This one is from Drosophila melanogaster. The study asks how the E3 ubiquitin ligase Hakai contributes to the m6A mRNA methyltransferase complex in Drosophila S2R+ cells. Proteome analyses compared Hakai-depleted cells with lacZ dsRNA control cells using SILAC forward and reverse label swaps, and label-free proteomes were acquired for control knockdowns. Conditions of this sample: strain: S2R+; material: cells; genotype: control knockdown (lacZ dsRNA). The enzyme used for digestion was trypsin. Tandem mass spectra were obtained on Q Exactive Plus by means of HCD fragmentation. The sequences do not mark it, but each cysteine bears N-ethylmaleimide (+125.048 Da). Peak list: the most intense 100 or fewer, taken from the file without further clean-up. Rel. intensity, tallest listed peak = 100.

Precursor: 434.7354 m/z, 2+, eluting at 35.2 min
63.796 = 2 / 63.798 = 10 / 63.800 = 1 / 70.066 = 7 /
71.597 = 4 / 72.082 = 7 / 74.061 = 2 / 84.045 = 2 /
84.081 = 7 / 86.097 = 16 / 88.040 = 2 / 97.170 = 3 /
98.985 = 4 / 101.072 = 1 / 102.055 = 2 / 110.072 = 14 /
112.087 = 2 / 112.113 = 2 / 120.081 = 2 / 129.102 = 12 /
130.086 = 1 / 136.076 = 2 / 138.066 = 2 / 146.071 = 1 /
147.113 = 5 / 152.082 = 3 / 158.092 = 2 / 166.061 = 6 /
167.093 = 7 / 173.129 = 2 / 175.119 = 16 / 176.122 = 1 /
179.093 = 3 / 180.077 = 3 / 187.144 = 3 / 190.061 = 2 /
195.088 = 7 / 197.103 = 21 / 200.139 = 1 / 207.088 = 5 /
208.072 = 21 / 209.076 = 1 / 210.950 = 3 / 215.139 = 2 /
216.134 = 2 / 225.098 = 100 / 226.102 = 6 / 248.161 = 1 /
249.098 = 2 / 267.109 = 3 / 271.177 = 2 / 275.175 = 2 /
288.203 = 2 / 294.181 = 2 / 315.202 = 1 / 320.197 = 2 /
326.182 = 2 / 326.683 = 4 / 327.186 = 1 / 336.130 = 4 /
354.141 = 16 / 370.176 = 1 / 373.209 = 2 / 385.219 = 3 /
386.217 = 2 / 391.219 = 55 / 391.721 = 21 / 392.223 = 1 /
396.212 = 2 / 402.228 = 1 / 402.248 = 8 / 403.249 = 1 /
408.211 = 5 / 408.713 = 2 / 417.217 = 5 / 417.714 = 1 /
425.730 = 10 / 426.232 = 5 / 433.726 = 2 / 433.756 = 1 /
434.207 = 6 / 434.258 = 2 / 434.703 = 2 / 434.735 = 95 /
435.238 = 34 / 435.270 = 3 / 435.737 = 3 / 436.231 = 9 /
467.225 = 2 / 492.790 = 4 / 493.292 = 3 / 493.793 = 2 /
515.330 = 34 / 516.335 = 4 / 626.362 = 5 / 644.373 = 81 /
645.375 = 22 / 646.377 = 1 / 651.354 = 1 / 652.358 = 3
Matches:
1. SHEINLR (prob. 0.99)
Molecular formula: C36H61N13O12
Share of listed intensity explained: 73%
Protein match: DNA damage-binding protein 1 (pic, Q9XYZ5)
Organism: Drosophila melanogaster
Precursor neutral mass: 867.456 Da
Order taken from the database: none
Peaks accounted for: 84.05 imm E-H2O, 86.10 imm L/I, 102.06 imm E, 110.07 imm H, 112.09 imm R-NH3, 158.09 y1-NH3, 175.12 y1, 176.12 y1 M+1, 197.10 a2, 207.09 b2-H2O, 225.10 b2, 226.10 b2 M+1, 249.10 int. HE-H2O, 267.11 int. HE, 271.18 y2-NH3, 288.20 y2, 336.13 b3-H2O, 354.14 b3, 385.22 y3-NH3, 391.22 y6++, 391.72 y6++ M+1, 392.22 y6++ M+2, 402.25 y3, 403.25 y3 M+1, 425.73 precursor-H2O++, 426.23 precursor-H2O++ M+1, 434.74 precursor++, 435.24 precursor++ M+1, 435.74 precursor++ M+2, 467.23 b4, 515.33 y4, 516.34 y4 M+1, 626.36 y5-H2O, 644.37 y5, 645.38 y5 M+1, 646.38 y5 M+2